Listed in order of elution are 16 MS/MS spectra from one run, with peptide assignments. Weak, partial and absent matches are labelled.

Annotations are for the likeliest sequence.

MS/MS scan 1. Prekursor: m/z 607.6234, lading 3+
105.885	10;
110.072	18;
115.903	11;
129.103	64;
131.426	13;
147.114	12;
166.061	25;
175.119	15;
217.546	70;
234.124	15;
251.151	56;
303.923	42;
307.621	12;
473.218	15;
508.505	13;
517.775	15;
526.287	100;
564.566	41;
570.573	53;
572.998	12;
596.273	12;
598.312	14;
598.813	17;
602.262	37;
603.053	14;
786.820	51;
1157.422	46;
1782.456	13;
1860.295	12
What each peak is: none
Peptide: no reliable match
Observed mass: 1819.848 Da

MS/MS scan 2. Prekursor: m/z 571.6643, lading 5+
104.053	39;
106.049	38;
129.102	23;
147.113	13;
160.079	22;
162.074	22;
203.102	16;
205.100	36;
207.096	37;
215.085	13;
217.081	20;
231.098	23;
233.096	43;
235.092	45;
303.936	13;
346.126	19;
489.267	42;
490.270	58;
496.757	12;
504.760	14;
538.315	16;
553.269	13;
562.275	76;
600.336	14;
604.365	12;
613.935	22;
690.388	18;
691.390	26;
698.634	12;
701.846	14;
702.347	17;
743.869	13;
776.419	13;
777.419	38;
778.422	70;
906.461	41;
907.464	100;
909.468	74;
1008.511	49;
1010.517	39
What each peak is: none
Peptide: no peptide assigned
Observed mass: 2853.285 Da

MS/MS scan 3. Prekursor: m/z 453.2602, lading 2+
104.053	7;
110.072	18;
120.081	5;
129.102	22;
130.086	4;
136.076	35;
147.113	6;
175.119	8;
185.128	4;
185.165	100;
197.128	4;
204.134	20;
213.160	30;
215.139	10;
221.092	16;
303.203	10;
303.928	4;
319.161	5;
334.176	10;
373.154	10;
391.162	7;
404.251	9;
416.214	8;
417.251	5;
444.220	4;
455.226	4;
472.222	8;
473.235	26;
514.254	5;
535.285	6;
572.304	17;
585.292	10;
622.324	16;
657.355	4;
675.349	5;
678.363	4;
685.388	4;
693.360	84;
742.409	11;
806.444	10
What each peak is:
immonium M	104.05
y1-H2O+	129.10
y1-NH3+	130.09
y1+	147.11
int IA	185.13
a2+	185.17
y2+	204.13
b2+	213.16
y3+	303.20
int ASMT	391.16
y4+	404.25
y6+	622.32
y7-H2O+	675.35
y7+	693.36
y8+	806.44
Peptide: VIASMTVGK - 98%
Precursor mass error: +0.7 ppm; Backbone bonds with an ion: 7 of 8; Protein match: AP-1 complex subunit beta-1 (Ap1b1, O35643); Species: Mus musculus; Observed mass: 904.506 Da

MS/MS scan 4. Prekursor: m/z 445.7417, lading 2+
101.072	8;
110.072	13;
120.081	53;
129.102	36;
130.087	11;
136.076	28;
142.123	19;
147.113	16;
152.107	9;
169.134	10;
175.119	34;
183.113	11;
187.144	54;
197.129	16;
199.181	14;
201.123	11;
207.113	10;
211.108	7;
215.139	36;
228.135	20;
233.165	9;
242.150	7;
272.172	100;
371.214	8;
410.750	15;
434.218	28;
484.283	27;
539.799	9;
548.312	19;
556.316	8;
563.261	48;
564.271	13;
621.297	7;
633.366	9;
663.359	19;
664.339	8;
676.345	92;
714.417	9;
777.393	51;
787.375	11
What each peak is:
immonium Q	101.07
y1+	175.12
a2+	187.14
b2-H2O+	197.13
b2+	215.14
y3+	434.22
y4+	563.26
y5+	676.35
y6+	777.39
Peptide: LTLEMQR - 90%
Precursor mass error: -0.3 ppm; Backbone bonds with an ion: 5 of 6; Protein match: Proline dehydrogenase 1, mitochondrial (Prodh, Q9WU79); Species: Mus musculus; Observed mass: 889.469 Da

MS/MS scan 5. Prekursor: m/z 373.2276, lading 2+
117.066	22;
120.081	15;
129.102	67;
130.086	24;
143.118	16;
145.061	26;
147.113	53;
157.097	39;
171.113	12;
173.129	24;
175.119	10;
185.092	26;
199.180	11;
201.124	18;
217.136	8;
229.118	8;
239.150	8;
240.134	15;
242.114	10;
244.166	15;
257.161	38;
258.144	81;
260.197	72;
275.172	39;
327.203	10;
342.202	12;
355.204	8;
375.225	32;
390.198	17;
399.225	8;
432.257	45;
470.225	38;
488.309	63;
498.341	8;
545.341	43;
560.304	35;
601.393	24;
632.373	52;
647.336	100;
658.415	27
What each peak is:
a2+	117.07
y1-H2O+	129.10
y1-NH3+	130.09
b2+	145.06
y1+	147.11
b3-H2O+	240.13
b3+	258.14
y2+	260.20
int IID	342.20
y3+	375.23
int GIID	399.23
y4+	488.31
y5+	601.39
y6+	658.42
Peptide: SGIIDLK - 98%
Precursor mass error: +3.3 ppm; Backbone bonds with an ion: 6 of 6; Protein match: Cysteine desulfurase (Nfs1, Q9Z1J3); Species: Mus musculus; Observed mass: 744.441 Da

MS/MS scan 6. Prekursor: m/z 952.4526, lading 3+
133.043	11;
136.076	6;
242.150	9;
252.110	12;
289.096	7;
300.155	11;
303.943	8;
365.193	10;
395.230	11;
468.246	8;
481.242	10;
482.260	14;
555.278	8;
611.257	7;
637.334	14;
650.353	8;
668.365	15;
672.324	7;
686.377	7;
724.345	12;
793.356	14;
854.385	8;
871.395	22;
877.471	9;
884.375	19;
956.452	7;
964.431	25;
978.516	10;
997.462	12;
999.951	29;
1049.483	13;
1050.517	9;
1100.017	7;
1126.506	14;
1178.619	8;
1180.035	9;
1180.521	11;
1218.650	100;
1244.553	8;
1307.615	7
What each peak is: none
Peptide: unidentified
Observed mass: 2854.336 Da
Some peaks fit a peptide that may have been co-isolated: NHIMDLC[+57.0215]IEC[+57.0215]QANQASATSEEC[+57.0215]TVAWGVC[+57.0215]NHAFHFHC[+57.0215]ISR [z=5] - b2+ 252.11, b3+ 365.19, b5+ 611.26, y5+ 672.32, b6+ 724.35, b7+ 884.38, y7+ 956.45, b8+ 997.46, b9+ 1126.51

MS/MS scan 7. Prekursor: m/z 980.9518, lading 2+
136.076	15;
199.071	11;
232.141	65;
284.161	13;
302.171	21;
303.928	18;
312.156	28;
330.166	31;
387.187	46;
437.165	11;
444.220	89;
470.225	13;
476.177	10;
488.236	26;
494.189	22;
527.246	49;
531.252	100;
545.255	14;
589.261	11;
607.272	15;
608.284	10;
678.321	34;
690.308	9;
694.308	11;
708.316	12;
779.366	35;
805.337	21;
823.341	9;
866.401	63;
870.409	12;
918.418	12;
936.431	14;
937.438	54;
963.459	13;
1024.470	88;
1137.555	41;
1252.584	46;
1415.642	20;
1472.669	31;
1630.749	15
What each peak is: none
Peptide: no peptide assigned
Observed mass: 1959.889 Da

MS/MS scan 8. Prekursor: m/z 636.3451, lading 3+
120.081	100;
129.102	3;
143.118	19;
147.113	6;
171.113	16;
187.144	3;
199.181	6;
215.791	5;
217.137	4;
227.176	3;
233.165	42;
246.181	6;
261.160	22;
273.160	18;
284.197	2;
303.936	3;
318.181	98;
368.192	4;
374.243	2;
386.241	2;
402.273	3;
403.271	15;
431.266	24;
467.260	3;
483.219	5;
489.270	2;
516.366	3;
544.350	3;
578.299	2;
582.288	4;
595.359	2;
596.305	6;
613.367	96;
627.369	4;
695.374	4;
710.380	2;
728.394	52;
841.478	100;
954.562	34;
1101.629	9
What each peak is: none
Peptide: unknown
Observed mass: 1906.013 Da
Some peaks fit a peptide that may have been co-isolated: GLFIIDPNGVVK [z=2] - y1+ 147.11, b2+ 171.11, y2+ 246.18, b3+ 318.18, y4+ 402.27, b4+ 431.27, b5+ 544.35, y6+ 613.37, y7+ 728.39, y8+ 841.48, y9+ 954.56, y10+ 1101.63

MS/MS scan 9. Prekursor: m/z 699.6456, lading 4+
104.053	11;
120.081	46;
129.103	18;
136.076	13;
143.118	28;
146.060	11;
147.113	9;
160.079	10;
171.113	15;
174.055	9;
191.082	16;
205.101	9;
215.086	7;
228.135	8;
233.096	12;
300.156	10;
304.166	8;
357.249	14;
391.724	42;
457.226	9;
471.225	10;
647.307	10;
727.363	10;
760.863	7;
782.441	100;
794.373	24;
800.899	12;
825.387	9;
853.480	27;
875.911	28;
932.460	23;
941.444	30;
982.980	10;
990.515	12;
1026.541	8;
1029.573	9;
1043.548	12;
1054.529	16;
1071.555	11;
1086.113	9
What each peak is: none
Peptide: unassigned
Observed mass: 2794.553 Da

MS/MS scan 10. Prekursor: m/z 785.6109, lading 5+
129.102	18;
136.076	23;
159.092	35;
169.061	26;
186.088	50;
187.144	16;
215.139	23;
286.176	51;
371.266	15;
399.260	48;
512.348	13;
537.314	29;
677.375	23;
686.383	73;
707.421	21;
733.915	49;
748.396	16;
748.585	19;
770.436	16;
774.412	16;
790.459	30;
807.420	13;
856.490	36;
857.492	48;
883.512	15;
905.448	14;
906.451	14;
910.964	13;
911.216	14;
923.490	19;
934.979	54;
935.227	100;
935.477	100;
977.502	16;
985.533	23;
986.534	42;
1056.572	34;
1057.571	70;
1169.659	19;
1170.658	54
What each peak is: none
Peptide: no peptide assigned
Observed mass: 3923.018 Da
Some peaks fit a peptide that may have been co-isolated: TIAIIAEGIPEALTR [z=2] - b2+ 215.14, b3+ 286.18, b4+ 399.26, b5+ 512.35, y6+ 686.38, y8+ 856.49, y9+ 985.53, y10+ 1056.57, y11+ 1169.66

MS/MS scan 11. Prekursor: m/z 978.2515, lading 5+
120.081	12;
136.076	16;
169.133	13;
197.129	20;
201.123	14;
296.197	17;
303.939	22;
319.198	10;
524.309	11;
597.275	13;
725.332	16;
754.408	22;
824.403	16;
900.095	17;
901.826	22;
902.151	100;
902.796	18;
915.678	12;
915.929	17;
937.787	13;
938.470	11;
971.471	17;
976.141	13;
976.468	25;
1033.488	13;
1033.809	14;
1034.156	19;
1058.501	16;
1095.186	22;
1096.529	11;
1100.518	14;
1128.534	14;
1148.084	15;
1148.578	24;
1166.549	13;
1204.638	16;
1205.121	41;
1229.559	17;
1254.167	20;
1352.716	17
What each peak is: none
Peptide: none found
Observed mass: 4886.221 Da

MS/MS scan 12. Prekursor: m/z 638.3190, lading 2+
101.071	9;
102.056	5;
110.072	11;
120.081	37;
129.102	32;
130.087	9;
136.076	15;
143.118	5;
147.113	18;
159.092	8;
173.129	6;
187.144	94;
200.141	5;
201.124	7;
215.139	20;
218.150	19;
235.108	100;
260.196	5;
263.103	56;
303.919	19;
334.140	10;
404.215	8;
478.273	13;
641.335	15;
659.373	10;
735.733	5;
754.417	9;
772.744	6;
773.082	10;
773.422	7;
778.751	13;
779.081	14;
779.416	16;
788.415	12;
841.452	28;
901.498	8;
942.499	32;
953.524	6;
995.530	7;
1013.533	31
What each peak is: none
Peptide: no reliable match
Observed mass: 1274.623 Da

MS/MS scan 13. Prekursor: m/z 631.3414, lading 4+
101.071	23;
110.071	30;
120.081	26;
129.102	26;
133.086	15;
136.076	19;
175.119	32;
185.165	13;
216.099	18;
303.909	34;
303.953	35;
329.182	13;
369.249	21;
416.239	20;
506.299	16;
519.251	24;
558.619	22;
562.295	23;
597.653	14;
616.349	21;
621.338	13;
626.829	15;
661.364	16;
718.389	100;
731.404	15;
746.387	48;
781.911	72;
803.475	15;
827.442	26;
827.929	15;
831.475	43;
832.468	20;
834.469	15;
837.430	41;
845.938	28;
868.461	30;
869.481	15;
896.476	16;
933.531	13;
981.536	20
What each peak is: none
Peptide: no reliable match
Observed mass: 2521.336 Da

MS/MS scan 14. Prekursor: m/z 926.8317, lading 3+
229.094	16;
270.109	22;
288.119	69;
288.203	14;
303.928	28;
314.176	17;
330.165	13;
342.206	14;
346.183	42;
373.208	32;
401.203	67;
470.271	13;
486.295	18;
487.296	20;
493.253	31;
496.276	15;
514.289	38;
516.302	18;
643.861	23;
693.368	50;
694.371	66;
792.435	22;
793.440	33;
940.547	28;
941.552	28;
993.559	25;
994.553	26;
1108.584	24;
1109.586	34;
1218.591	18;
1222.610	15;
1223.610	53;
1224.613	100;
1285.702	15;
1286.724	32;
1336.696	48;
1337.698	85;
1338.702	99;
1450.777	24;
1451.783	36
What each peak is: none
Peptide: no peptide assigned
Observed mass: 2777.473 Da

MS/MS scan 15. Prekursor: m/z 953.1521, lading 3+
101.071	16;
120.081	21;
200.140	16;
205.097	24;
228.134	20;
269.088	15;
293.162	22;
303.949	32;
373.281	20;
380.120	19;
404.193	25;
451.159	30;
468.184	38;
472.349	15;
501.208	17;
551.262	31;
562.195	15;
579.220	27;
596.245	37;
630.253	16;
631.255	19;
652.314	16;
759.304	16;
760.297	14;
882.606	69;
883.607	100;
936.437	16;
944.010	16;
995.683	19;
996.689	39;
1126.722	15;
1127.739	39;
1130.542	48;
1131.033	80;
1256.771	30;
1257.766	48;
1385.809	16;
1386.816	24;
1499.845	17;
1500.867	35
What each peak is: none
Peptide: unidentified
Observed mass: 2856.434 Da

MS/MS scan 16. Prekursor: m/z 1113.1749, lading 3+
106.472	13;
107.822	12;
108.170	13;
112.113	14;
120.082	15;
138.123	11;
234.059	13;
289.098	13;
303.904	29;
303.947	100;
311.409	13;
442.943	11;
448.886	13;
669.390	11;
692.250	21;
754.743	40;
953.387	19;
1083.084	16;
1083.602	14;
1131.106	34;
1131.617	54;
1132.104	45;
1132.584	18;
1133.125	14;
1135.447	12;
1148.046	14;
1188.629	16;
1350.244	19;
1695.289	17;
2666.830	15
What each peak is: none
Peptide: unknown
Observed mass: 3336.503 Da

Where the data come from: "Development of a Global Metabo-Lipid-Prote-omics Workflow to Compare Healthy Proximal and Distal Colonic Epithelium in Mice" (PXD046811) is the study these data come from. The sample was prepared from Mus musculus. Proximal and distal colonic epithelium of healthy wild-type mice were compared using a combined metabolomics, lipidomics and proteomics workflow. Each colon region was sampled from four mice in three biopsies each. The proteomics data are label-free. Sample details: genotype: wild type; health: healthy. Digestion was done with trypsin. For these measurements the instrument was Q Exactive HF-X and fragmentation was done by HCD.